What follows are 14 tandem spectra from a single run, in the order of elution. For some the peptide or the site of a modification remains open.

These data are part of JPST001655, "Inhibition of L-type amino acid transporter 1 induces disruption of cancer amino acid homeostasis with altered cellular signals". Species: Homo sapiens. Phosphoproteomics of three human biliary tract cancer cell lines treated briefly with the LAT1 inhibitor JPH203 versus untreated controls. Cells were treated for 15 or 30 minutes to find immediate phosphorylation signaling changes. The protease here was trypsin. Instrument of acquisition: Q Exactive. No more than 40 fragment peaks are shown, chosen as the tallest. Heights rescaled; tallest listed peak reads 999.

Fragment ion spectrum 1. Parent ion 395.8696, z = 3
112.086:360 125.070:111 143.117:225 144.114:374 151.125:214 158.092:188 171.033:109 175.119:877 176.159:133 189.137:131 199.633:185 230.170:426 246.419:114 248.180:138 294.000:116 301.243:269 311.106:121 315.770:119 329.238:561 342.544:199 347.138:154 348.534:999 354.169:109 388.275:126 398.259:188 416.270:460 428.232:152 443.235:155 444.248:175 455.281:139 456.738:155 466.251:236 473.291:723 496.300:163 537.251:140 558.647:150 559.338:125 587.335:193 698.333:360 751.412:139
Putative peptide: [+229.1629]-VSGNTS[+79.9663]RR (70%); or [+229.1629]-VSGNT[+79.9663]SRR (30%)
Localization is not certain.
Protein match: Heterogeneous nuclear ribonucleoproteins C1/C2 (HNRNPC, P07910)
Protein's organism: Homo sapiens
Measured neutral mass: 1184.587 Da
Assignments under the best match: 175.119 y1, 473.291 b3, 329.238 b1, 416.270 b2, 230.170 tag ion, 112.086 immonium R-NH3, 301.243 a1, 587.335 b4, 398.259 b2-H2O, 158.092 y1-NH3, 455.281 b3-H2O, 388.275 a2, 559.338 a4

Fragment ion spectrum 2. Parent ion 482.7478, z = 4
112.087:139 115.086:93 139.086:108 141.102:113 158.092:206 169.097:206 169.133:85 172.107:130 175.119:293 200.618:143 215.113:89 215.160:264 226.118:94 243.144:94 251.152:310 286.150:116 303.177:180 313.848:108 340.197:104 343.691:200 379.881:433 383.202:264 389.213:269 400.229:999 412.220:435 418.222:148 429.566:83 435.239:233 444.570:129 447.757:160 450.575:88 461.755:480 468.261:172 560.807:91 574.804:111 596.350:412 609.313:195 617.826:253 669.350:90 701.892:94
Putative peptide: [+229.1629]-RDAGGPRPES[+79.9663]PVPAGR (99%)
PTMs: a TMT 6/10/11-plex tag on the N-terminus and phosphorylation on S10
Monoisotopic mass: 1926.9628 Da
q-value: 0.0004
Protein match: Phosphatidylserine synthase 2 (PTDSS2, Q9BVG9)
Protein's organism: Homo sapiens
Measured neutral mass: 1926.962 Da
Residues whose order the peaks leave open: R1-D2, A3-G5, P6-R7, P8-E9, P11-V12, A14-G15
Assignments: 400.229 y4, 461.755 b7-NH3++, 596.350 y6, 251.152 b2++, 175.119 y1, 389.213 b9+++, 383.202 y4-NH3, 617.826 b10-H3PO4++, 158.092 y1-NH3, 169.097 internal-PA, 343.691 b5++, 303.177 y3, 200.618 y4++, 112.087 immonium R-NH3, 286.150 y3-NH3, 141.102 internal-PA-CO, 574.804 b9-NH3++, 313.848 b7+++, 226.118 internal-PAG, 669.350 b5-NH3, 215.113 y2-NH3

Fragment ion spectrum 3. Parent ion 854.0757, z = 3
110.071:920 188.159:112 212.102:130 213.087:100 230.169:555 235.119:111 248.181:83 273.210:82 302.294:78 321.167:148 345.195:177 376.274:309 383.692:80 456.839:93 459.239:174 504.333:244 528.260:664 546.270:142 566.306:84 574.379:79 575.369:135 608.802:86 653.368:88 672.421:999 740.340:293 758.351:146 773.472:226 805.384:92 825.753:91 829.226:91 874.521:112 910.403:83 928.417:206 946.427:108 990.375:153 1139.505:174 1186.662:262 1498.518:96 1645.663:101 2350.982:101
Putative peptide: [+229.1629]-DNSPDST[+79.9663]PNHPSQTTPAQK[+229.1629] (65%); or [+229.1629]-DNSPDS[+79.9663]TPNHPSQTTPAQK[+229.1629] (25%)
Localization is not certain.
Protein match: Ankyrin repeat domain-containing protein 12 (ANKRD12, Q6UB98)
Protein's organism: Homo sapiens
Measured neutral mass: 2559.205 Da
Assignments under the best match: 672.421 y4, 110.071 immonium H, 528.260 b3-H2O, 230.169 tag ion, 376.274 y1, 740.340 b5-H2O, 1186.662 y9, 504.333 y2, 773.472 y5, 928.417 b7-H3PO4, 345.195 b1, 1139.505 b9-H3PO4, 459.239 b2, 758.351 b5, 546.270 b3, 575.369 y3, 212.102 internal-PN, 874.521 y6, 235.119 internal-HP, 213.087 internal-PD

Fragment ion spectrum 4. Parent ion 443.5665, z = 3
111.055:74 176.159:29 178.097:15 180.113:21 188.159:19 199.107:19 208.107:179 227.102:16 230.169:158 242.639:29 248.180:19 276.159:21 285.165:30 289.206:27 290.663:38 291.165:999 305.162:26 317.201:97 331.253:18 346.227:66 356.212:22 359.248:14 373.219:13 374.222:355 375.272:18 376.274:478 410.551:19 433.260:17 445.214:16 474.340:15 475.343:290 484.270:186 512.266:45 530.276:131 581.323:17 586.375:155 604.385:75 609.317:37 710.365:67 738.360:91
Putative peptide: [+229.1629]-SGSS[+79.9663]PEVK[+229.1629] (90%); or [+229.1629]-SGS[+79.9663]SPEVK[+229.1629] (10%)
Localization is not certain.
PTMs: a TMT 6/10/11-plex tag on the N-terminus, phosphorylation on S4 and a TMT 6/10/11-plex tag on K8
Monoisotopic mass: 1327.6790 Da
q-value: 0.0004
Protein match: Serine/arginine repetitive matrix protein 2 (SRRM2, Q9UQ35)
Protein's organism: Homo sapiens
Measured neutral mass: 1327.678 Da
Residues whose order the peaks leave open: S3-P5
Assignments under the best match: 376.274 y1, 374.222 b2, 475.343 y2, 230.169 tag ion, 586.375 y3-H2O, 530.276 b4-H3PO4, 317.201 b1, 604.385 y3, 346.227 a2, 289.206 a1, 356.212 b2-H2O, 199.107 internal-PE-CO, 433.260 a3, 227.102 internal-PE, 359.248 y1-NH3

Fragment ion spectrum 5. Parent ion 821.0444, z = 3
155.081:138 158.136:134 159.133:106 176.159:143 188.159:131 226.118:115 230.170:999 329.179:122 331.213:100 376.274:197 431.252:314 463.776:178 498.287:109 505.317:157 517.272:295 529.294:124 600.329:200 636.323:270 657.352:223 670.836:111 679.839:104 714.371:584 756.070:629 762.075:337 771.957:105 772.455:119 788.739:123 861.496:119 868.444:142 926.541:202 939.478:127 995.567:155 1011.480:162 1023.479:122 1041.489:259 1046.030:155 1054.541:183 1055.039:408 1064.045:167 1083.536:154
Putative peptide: [+229.1629]-AGGGGAGGPGASGPAAPSSPSS[+79.9663]PSSAR (40%); or [+229.1629]-AGGGGAGGPGASGPAAPSS[+79.9663]PSSPSSAR (30%); or [+229.1629]-AGGGGAGGPGASGPAAPSSPS[+79.9663]SPSSAR (10%); or [+229.1629]-AGGGGAGGPGASGPAAPS[+79.9663]SPSSPSSAR (5%)
Localization is not certain.
Protein match: Ubiquitin carboxyl-terminal hydrolase 31 (USP31, Q70CQ4)
Protein's organism: Homo sapiens
Measured neutral mass: 2460.111 Da
Assignments under the best match: 230.170 tag ion, 714.371 b8, 517.272 y5, 1041.489 y11-H3PO4, 657.352 b7, 600.329 b6, 1083.536 b13, 868.444 b10, 939.478 b11, 529.294 b5, 226.118 internal-PGA

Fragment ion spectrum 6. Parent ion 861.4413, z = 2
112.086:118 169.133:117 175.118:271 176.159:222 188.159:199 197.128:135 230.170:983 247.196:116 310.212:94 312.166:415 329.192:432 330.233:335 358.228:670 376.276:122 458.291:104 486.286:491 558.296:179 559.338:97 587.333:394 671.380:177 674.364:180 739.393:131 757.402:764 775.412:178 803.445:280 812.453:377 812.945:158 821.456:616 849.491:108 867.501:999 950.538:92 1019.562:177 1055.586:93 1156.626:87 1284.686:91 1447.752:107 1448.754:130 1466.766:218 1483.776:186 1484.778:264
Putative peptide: [+229.1629]-QQTST[+79.9663]PVLTQPGR (99%)
PTMs: a TMT 6/10/11-plex tag on the N-terminus and phosphorylation on T5
Monoisotopic mass: 1720.8712 Da
Protein match: Rho GTPase-activating protein 21 (ARHGAP21, Q5T5U3)
Protein's organism: Homo sapiens
Measured neutral mass: 1720.868 Da
Residues whose order the peaks leave open: P6-V7, T9-Q10, P11-G12
Assignments: 867.501 y8, 230.170 tag ion, 757.402 b5-H3PO4, 358.228 b1, 486.286 b2, 329.192 y3, 312.166 y3-NH3, 587.333 b3, 812.453 precursor-H3PO4++, 330.233 a1, 175.118 y1, 674.364 b4, 558.296 y5, 671.380 y6, 197.128 internal-PV, 112.086 immonium R-NH3, 169.133 internal-PV-CO, 849.491 y8-H2O, 458.291 a2, 559.338 a3, 310.212 internal-PVL, 950.538 y9-H3PO4

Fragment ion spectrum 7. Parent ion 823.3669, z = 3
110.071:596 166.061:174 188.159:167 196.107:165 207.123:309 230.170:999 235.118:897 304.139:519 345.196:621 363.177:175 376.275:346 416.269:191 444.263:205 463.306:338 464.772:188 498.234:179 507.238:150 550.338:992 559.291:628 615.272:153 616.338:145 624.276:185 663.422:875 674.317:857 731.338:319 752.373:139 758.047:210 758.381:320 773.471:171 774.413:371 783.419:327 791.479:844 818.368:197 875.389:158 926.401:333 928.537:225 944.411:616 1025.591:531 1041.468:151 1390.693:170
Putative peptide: [+229.1629]-DVDDGSGS[+79.9663]PHS[+79.9663]PHQLSSK[+229.1629] (99%)
PTMs: a TMT 6/10/11-plex tag on the N-terminus, phosphorylation on S8, phosphorylation on S11 and a TMT 6/10/11-plex tag on K18
Monoisotopic mass: 2467.0824 Da
Protein match: Serine/threonine-protein kinase WNK1 (WNK1, Q9H4A3)
Protein's organism: Homo sapiens
Measured neutral mass: 2467.079 Da
Residues whose order the peaks leave open: S8-S11
Assignments: 230.170 tag ion, 550.338 y3, 235.118 internal-PH, 663.422 y4, 674.317 b4, 791.479 y5, 559.291 b3, 345.196 b1, 944.411 b8-H3PO4, 110.071 immonium H, 1025.591 y7, 376.275 y1, 463.306 y2, 731.338 b5, 207.123 internal-PH-CO, 928.537 y6, 444.263 b2, 818.368 b6, 416.269 a2, 464.772 y6++, 363.177 internal-PHQ, 773.471 y5-H2O, 875.389 b7, 1041.468 b9-H3PO4, 616.338 y9-H3PO4++

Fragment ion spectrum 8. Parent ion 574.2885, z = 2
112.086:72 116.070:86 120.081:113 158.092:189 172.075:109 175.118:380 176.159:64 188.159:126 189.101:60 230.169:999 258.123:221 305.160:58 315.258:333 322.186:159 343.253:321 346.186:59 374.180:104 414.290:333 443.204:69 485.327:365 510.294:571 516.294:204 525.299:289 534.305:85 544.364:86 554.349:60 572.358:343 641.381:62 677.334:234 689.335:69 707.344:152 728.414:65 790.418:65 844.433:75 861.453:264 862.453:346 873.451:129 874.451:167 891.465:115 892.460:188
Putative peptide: [+229.1629]-IAASSS[+79.9663]FR (60%); or [+229.1629]-IAASS[+79.9663]SFR (30%); or [+229.1629]-IAAS[+79.9663]SSFR (10%)
Localization is not certain.
Protein match: Endophilin-A2 (SH3GL1, Q99961)
Protein's organism: Homo sapiens
Measured neutral mass: 1146.562 Da
Assignments under the best match: 230.169 tag ion, 175.118 y1, 485.327 b3, 572.358 b4, 315.258 a1, 414.290 b2, 343.253 b1, 525.299 precursor-H3PO4++, 158.092 y1-NH3, 322.186 y2, 707.344 y7-H3PO4, 120.081 immonium F, 544.364 a4, 112.086 immonium R-NH3, 728.414 b6-H3PO4, 641.381 b5-H2O, 554.349 b4-H2O, 305.160 y2-NH3

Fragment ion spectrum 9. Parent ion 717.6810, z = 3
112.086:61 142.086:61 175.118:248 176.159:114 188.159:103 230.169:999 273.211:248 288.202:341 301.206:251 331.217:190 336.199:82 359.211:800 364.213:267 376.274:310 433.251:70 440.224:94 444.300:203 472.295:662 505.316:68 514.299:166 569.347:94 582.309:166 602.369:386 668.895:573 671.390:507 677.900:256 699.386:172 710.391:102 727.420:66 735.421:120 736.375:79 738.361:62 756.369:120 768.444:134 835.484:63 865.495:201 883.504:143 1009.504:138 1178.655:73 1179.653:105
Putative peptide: [+229.1629]-APS[+79.9663]DSSLGTPSDGRPELR (85%); or anything else (15%)
PTMs: a TMT 6/10/11-plex tag on the N-terminus and phosphorylation on S3
Monoisotopic mass: 2150.0208 Da
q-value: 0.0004
Protein match: Cdc42-interacting protein 4 (TRIP10, Q15642)
Protein's organism: Homo sapiens
Measured neutral mass: 2150.021 Da
Residues whose order the peaks leave open: P2-D4, S5-D12, G13-R14, P15-E16
Assignments: 230.169 tag ion, 288.202 y2, 364.213 y6++, 301.206 b1, 175.118 y1, 273.211 a1, 514.299 y4, 582.309 b4-H3PO4, 1009.504 y9-NH3, 756.369 b6-H3PO4, 710.391 y6-NH3, 440.224 internal-GRPE, 736.375 y14++, 727.420 y6, 112.086 immonium R-NH3

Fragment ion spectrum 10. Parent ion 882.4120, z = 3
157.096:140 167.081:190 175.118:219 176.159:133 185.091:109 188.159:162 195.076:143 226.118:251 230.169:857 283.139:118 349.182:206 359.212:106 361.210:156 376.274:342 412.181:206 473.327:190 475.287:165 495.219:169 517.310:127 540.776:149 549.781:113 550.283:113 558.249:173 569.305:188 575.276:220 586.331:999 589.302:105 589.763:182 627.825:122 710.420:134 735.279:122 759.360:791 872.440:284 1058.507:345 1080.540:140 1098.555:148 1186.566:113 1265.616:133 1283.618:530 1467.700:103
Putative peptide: [+229.1629]-MRS[+79.9663]PPGENPSPQGELPSPESSR (99%)
PTMs: a TMT 6/10/11-plex tag on the N-terminus and phosphorylation on S3
Monoisotopic mass: 2644.2155 Da
Protein match: Zinc finger protein 496 (ZNF496, Q96IT1)
Protein's organism: Homo sapiens
Measured neutral mass: 2644.214 Da
Residues whose order the peaks leave open: S3-N8, P9-S10, G13-E14, P16-S17, P18-E19
Assignments: 586.331 b3-H3PO4, 230.169 tag ion, 759.360 y7, 1283.618 y12, 1058.507 y10, 872.440 y8, 226.118 internal-PQ, 575.276 y5, 175.118 y1, 412.181 internal-PQGE, 349.182 y3, 167.081 internal-PS-H2O, 589.763 b8++, 558.249 y5-NH3, 495.219 internal-PPGEN, 361.210 b1, 540.776 b8-H3PO4++, 1080.540 b8-H3PO4, 157.096 internal-PS-CO, 1265.616 y12-H2O, 517.310 b2, 283.139 internal-PQG, 1186.566 y11, 185.091 internal-PS, 589.302 b9-H3PO4++, 1467.700 y14

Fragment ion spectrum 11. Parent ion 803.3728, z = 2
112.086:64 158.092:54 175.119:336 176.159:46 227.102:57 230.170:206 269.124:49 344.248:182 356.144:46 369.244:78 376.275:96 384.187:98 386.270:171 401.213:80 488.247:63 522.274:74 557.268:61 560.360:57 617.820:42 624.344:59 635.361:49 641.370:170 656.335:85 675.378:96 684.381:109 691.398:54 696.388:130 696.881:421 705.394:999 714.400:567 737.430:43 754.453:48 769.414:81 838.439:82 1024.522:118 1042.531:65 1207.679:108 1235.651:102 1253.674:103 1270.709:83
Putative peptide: [+229.1629]-RWS[+79.9663]IVS[+79.9663]SPER (85%); or [+229.1629]-RWS[+79.9663]IVSS[+79.9663]PER (10%)
Localization is not certain.
PTMs: a TMT 6/10/11-plex tag on the N-terminus, phosphorylation on S3 and phosphorylation on S6
Monoisotopic mass: 1604.7316 Da
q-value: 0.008
Protein match: Tyrosine-protein phosphatase non-receptor type 13 (PTPN13, Q12923)
Protein's organism: Homo sapiens
Measured neutral mass: 1604.731 Da
Residues whose order the peaks leave open: W2-S6, P8-E9
Assignments under the best match: 175.119 y1, 230.170 tag ion, 386.270 b1, 641.370 b3-H3PO4, 384.187 y3-NH3, 656.335 y6-H3PO4, 769.414 y7-H3PO4, 401.213 y3, 112.086 immonium R-NH3, 488.247 y4, 557.268 y5-H3PO4, 158.092 y1-NH3, 754.453 b4-H3PO4

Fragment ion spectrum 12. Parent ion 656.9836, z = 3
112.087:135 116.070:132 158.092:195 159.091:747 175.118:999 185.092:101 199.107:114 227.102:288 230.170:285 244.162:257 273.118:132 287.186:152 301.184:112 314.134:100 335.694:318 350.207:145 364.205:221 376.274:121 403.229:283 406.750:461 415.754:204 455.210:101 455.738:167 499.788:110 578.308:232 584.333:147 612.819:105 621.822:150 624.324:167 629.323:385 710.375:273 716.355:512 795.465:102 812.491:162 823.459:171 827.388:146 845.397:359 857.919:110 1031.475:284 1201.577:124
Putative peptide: [+229.1629]-TRNS[+79.9663]GIWESPELDR (99%)
PTMs: a TMT 6/10/11-plex tag on the N-terminus and phosphorylation on S4
Monoisotopic mass: 1967.9305 Da
Protein match: Rho guanine nucleotide exchange factor 11 (ARHGEF11, O15085)
Protein's organism: Homo sapiens
Measured neutral mass: 1967.929 Da
Residues whose order the peaks leave open: T1-R2, G5-I6, P10-E11, L12-D13
Assignments: 175.118 y1, 159.091 immonium W, 716.355 y6, 629.323 y5, 845.397 y7, 335.694 b4-H3PO4++, 227.102 internal-PE, 230.170 tag ion, 1031.475 y8, 403.229 y3, 244.162 b2++, 578.308 b8-H3PO4++, 364.205 b5-H3PO4++, 158.092 y1-NH3, 624.324 precursor-H3PO4+++, 621.822 b9-H3PO4++, 584.333 b3-NH3, 827.388 y7-H2O, 112.087 immonium R-NH3, 273.118 y2-NH3, 1201.577 y10, 199.107 internal-PE-CO, 301.184 b3++, 185.092 internal-SP, 455.210 internal-PELD, 314.134 internal-ESP

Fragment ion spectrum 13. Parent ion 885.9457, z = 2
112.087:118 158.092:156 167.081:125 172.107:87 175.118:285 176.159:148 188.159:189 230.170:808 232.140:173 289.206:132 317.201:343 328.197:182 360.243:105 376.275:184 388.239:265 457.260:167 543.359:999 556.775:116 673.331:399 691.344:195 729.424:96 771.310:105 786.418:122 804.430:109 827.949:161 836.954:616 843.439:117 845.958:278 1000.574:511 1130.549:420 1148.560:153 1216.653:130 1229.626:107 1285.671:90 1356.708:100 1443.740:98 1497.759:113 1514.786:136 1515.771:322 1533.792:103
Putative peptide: [+229.1629]-SAS[+79.9663]TDLGTADVVLGR (98%)
PTMs: a TMT 6/10/11-plex tag on the N-terminus and phosphorylation on S3
Monoisotopic mass: 1769.8763 Da
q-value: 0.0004
Protein match: R3H domain-containing protein 2 (R3HDM2, Q9Y2K5)
Protein's organism: Homo sapiens
Measured neutral mass: 1769.877 Da
Residues whose order the peaks leave open: T4-D5, L6-T8, A9-D10, V11-L13
Assignments: 543.359 y5, 230.170 tag ion, 836.954 precursor-H3PO4++, 1000.574 y10, 1130.549 b10-H3PO4, 673.331 b5-H3PO4, 317.201 b1, 175.118 y1, 388.239 b2, 328.197 y3-NH3, 232.140 y2, 457.260 b3-H3PO4, 158.092 y1-NH3, 289.206 a1, 1216.653 y12, 786.418 b6-H3PO4, 112.087 immonium R-NH3, 843.439 b7-H3PO4, 1229.626 b11-H3PO4, 360.243 a2, 771.310 b5, 1356.708 y14-H3PO4, 729.424 y7, 1285.671 y13-H3PO4

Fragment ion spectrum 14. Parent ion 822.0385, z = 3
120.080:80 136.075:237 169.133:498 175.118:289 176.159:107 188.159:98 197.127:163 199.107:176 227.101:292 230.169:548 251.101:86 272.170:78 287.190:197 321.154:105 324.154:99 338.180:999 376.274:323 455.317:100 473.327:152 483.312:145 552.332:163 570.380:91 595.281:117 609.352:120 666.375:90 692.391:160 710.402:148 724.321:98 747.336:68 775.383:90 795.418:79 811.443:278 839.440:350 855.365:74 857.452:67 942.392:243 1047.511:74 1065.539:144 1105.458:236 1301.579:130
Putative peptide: [+229.1629]-GPVS[+79.9663]GTEPEPVYSMEAADYR (65%); or [+229.1629]-GPVSGT[+79.9663]EPEPVYSMEAADYR (30%)
Localization is not certain.
Protein match: Src substrate cortactin (CTTN, Q14247)
Protein's organism: Homo sapiens
Measured neutral mass: 2463.094 Da
Assignments under the best match: 338.180 y2, 230.169 tag ion, 169.133 internal-PV-CO, 839.440 b7-H3PO4, 227.101 internal-EP, 175.118 y1, 942.392 y8, 136.075 immonium Y, 1105.458 y9, 287.190 b1, 199.107 internal-EP-CO, 552.332 b4-H3PO4, 197.127 internal-PV, 710.402 b6-H3PO4, 483.312 b3, 1065.539 b9-H3PO4, 1301.579 y11, 609.352 b5-H3PO4, 595.281 y5, 321.154 y2-NH3, 455.317 a3, 324.154 internal-PEP, 724.321 y6, 251.101 internal-YS, 855.365 y7